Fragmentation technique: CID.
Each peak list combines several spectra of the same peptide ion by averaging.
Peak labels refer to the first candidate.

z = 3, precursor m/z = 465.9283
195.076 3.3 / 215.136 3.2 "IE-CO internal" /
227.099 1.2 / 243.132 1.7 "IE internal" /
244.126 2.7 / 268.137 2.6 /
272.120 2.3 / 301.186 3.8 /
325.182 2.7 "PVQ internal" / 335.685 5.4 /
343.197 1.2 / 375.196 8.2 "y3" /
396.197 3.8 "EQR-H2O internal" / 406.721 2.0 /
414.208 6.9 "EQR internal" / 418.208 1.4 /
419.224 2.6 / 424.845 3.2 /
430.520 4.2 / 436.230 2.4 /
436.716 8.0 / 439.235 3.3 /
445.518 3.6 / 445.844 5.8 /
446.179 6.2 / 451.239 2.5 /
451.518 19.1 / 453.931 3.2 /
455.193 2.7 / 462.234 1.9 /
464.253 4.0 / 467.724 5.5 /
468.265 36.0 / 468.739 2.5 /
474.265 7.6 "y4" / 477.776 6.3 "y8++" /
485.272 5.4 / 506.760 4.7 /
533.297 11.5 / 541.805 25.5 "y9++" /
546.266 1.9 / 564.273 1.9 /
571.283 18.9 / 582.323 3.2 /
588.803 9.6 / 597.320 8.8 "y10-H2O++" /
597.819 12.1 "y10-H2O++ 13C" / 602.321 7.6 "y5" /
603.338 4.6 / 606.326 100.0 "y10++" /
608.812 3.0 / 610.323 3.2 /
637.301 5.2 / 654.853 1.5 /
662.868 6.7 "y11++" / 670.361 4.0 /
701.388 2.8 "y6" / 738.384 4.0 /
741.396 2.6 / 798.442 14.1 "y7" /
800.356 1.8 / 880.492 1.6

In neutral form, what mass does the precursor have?
The calculation (m/z − 1.00728) × 3 returns 1394.763 Da.

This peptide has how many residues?
Its length is 12 residues.

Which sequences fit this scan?
AIEQRPVQVAER
Confidence: firm

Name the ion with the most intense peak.
m/z 606.326 = y10++; the last 10 residues (EQRPVQVAER), charge 2+.